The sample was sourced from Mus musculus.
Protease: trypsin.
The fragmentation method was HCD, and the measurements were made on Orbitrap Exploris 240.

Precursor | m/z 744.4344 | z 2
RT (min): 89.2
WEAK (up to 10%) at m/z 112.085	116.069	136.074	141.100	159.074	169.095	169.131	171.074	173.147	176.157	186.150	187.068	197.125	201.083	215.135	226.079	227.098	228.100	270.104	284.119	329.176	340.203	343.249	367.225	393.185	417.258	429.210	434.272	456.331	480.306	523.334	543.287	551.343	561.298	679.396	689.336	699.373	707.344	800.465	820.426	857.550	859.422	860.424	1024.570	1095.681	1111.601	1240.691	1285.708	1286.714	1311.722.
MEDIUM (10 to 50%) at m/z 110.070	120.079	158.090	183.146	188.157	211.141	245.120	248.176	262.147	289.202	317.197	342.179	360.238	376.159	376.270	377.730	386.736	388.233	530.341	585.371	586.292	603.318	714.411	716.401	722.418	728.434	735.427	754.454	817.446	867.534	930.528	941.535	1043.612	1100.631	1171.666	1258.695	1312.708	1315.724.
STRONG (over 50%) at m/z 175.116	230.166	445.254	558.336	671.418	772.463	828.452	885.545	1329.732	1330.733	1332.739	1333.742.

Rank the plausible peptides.
1. [TMT6plex]-SAGILTLPIMSR, almost certain

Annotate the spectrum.
772.463 [b_6+], 230.166 [intact tag], 671.418 [b_5+], 558.336 [b_4+], 885.545 [b_7+], 445.254 [b_3+], 175.116 [y_1+], 1171.666 [y_11+], 603.318 [y_5+], 754.454 [b_6-H2O+], 1100.631 [y_10+], 930.528 [y_8+], 317.197 [b_1+], 530.341 [a_4+], 586.292 [y_5-NH3+], 211.141 [int LP], 817.446 [y_7+], 867.534 [b_7-H2O+], 388.233 [b_2+], 183.146 [int LP-CO], 376.159 [y_3-NH3+], 245.120 [y_2-NH3+], 289.202 [a_1+], 735.427 [p-H2O++], 716.401 [y_6+], 342.179 [int PIM], 360.238 [a_2+], 158.090 [y_1-NH3+], 262.147 [y_2+], 1043.612 [y_9+], 393.185 [y_3+], 857.550 [a_7+], 112.085 [imm. R-NH3], 1095.681 [b_9+], 417.258 [a_3+], 197.125 [int LT-H2O], 429.210 [int PIMS], 699.373 [y_6-NH3+], 215.135 [int LT]